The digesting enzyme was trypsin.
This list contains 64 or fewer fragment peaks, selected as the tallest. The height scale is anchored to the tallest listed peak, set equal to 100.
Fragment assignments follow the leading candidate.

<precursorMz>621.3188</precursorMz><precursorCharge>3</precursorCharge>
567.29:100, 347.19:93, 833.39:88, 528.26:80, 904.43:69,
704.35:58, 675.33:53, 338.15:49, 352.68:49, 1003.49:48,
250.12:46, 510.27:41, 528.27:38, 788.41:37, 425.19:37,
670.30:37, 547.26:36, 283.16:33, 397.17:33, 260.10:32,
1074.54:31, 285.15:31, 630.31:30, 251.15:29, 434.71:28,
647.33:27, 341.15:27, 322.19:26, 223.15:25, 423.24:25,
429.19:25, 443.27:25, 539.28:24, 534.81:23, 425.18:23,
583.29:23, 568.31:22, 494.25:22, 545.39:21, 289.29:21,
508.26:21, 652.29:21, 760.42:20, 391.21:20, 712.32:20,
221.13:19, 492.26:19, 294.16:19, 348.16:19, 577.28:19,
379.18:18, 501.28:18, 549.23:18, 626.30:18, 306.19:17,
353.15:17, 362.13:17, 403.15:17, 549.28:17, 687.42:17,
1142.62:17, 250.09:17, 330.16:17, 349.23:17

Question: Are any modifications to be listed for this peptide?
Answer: No modifications to list.

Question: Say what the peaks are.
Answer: a2 = 223.15, b2 = 251.15, b3-H2O = 347.19, y6++ = 352.68, y3 = 423.24, internal HGSF = 429.19, y4-H2O = 492.26, y4 = 510.27, b4 = 528.26, y5-H2O = 549.28, y5 = 567.29, a5 = 647.33, b5 = 675.33, y6 = 704.35, a6 = 760.42, b6 = 788.41, y7 = 833.39, y8 = 904.43, y9 = 1003.49, y10 = 1074.54

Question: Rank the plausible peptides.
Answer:
* HINYFLAVAEHGSFTR (0.99)

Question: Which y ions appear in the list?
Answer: y3, y4, y5, y6, y7, y8, y9 and y10.